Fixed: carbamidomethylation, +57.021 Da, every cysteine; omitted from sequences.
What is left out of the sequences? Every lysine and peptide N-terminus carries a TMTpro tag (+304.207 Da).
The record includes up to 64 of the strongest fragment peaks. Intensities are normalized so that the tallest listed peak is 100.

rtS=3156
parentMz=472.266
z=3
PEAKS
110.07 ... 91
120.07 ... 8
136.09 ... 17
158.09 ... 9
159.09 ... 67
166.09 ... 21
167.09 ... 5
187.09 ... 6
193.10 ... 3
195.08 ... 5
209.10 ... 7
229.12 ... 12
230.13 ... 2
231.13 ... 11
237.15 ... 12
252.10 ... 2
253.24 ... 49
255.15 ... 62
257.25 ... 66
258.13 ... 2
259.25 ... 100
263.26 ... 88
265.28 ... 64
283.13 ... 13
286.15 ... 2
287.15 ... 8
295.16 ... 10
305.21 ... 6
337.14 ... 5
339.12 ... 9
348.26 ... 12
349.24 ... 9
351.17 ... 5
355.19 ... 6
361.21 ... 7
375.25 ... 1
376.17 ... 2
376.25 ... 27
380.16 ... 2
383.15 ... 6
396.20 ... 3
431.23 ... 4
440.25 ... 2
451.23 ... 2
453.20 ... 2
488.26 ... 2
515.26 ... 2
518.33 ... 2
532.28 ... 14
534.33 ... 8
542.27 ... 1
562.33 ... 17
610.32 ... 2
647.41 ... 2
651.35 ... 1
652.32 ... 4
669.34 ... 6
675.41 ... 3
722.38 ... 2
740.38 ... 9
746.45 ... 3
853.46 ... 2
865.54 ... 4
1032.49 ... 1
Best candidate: AWIAHTQQR
Match probability: 0.99
Mods: only the fixed ones
Formula: C57[13C]7H100N18[15N]2O16
Theoretical neutral mass: 1413.7802 Da
Intensity explained: 31%
Bond coverage: 6 of 8
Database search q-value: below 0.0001
Precursor neutral mass: 1413.776 Da
Marked peaks: 110.07 [H immonium] | 158.09 [y1-NH3] | 159.09 [W immonium] | 286.15 [y2-NH3] | 305.21 [whole tag] | 348.26 [a1] | 376.25 [b1] | 431.23 [y3] | 515.26 [y4-NH3] | 532.28 [y4] | 534.33 [a2] | 562.33 [b2] | 647.41 [a3] | 652.32 [y5-NH3] | 669.34 [y5] | 675.41 [b3] | 740.38 [y6] | 746.45 [b4] | 853.46 [y7]

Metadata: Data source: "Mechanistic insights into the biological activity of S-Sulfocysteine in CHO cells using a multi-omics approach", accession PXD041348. Organism: Cricetulus griseus. Sample conditions: run type: fraction series; strain: CHO-K1 GS; material: cells; extract: tryptic peptides, high pH reversed-phase fraction; fraction: fraction 4. Protease: trypsin. Instrument of acquisition: timsTOF Pro.